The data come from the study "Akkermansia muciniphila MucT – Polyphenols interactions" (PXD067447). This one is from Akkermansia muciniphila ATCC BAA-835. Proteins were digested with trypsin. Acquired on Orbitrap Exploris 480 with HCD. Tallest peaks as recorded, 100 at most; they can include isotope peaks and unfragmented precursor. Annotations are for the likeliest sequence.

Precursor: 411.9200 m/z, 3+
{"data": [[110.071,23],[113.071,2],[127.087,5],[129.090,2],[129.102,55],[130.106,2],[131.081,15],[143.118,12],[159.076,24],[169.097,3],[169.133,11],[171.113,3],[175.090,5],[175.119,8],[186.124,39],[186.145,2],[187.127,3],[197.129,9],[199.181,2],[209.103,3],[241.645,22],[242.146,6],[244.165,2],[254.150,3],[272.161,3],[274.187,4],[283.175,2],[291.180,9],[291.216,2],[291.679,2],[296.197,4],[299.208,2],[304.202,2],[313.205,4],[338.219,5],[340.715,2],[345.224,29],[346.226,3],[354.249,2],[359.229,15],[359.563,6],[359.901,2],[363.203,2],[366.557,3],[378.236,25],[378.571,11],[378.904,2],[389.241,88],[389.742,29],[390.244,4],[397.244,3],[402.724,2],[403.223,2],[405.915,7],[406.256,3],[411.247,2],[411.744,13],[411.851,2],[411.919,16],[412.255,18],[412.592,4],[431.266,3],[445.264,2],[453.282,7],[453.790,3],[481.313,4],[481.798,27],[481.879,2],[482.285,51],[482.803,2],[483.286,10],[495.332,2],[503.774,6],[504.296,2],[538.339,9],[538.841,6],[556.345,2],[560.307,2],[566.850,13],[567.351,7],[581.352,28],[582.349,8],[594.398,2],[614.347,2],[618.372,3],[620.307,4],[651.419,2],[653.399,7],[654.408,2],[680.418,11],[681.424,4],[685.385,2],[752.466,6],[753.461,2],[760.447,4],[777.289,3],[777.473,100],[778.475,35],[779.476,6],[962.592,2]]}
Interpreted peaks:
immonium H: 110.071
a2: 131.081
int GL-CO: 143.118
b2: 159.076
int PV-CO: 169.133
int GL: 171.113
y1: 175.119
int GK: 186.124
int GK isotope: 187.127
int PV: 197.129
int HA: 209.103
y4++: 241.645
y4++ isotope: 242.146
a3: 244.165
b3-H2O: 254.150
b3: 272.161
y2: 274.187
int GKP: 283.175
y5++: 291.180
y5++ isotope: 291.679
int PVV: 296.197
int LGK: 299.208
y6++: 340.715
y3: 345.224
y3 isotope: 346.226
y10+++: 359.229
y10+++ isotope: 359.563
y10+++ 2nd isotope: 359.901
y11+++: 378.236
y11+++ isotope: 378.571
y11+++ 2nd isotope: 378.904
y7++: 389.241
y7++ isotope: 389.742
y7++ 2nd isotope: 390.244
precursor-H2O+++: 405.915
precursor+++: 411.919
precursor+++ isotope: 412.255
precursor+++ 2nd isotope: 412.592
b9++: 445.264
y9++: 481.798
y4: 482.285
y4 isotope: 483.286
int PVVHA: 504.296
y10++: 538.339
y10++ isotope: 538.841
y11++: 566.850
y11++ isotope: 567.351
y5: 581.352
b7: 653.399
b7 isotope: 654.408
y6: 680.418
y6 isotope: 681.424
b8: 752.466
y7-NH3: 760.447
y7: 777.473
y7 isotope: 778.475
y7 2nd isotope: 779.476
y9: 962.592
Proposed sequence: TGLGKPVVHAVR
Confidence in the match: almost certain
Alternatives: n/a
Monoisotopic mass: 1232.7353 Da
Mass error: +2.3 ppm
Explained intensity: 81%
Protein: ABC transporter related (Amuc_1760, B2UMM2)
Position in protein: 18-29
Protein's organism: Akkermansia muciniphila
Precursor neutral mass: 1232.738 Da
Residues the ladder does not order: G4-K5